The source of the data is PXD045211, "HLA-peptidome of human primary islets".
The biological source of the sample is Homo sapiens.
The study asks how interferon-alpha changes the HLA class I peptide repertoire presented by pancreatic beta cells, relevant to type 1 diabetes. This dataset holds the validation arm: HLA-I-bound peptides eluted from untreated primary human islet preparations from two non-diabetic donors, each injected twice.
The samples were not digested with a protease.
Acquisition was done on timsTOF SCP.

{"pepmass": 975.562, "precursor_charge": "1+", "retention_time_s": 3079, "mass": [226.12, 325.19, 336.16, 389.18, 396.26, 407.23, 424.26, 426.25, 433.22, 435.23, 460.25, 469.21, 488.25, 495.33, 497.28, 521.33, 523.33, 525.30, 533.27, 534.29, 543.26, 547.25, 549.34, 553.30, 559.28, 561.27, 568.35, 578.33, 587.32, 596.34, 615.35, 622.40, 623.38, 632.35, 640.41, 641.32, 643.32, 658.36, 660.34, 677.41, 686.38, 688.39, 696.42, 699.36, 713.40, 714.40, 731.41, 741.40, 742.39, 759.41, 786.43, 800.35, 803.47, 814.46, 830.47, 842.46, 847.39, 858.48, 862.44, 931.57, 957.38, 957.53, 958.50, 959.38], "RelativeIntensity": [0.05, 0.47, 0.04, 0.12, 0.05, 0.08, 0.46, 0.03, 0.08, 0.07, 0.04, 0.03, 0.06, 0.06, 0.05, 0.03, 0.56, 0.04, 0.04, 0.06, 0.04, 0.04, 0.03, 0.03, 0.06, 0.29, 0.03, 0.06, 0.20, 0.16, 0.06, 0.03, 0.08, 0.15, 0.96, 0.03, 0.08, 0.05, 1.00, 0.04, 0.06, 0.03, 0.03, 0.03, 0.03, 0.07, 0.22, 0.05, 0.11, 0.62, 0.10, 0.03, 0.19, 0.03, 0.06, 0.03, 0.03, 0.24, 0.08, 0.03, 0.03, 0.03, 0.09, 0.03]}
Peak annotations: 640.41 (y6); 803.47 (y7); 336.16 (b3); 433.22 (b4); 561.27 (b5); 660.34 (b6); 759.41 (b7); 858.48 (b8); 623.38 (y6-NH3); 786.43 (y7-NH3); 543.26 (b5-H2O); 741.40 (b7-H2O); 533.27 (a5); 632.35 (a6); 731.41 (a7); 830.47 (a8); 226.12 (int(PQ)); 325.19 (int(PQV)); 389.18 (int(YPQ)); 424.26 (int(PQVV)); 488.25 (int(YPQV)); 523.33 (int(PQVVV))
Candidates, best first: {"TAYPQVVVV": "99%"}
Chemical formula: C46H74N10O13
Share of listed intensity explained: 73%
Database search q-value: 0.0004
Protein match: Beta-citrylglutamate synthase B (RIMKLB, Q9ULI2)
Location: 68-76
Taxon: Homo sapiens
Measured neutral mass: 974.555 Da
Residues whose order the peaks leave open: T1-A2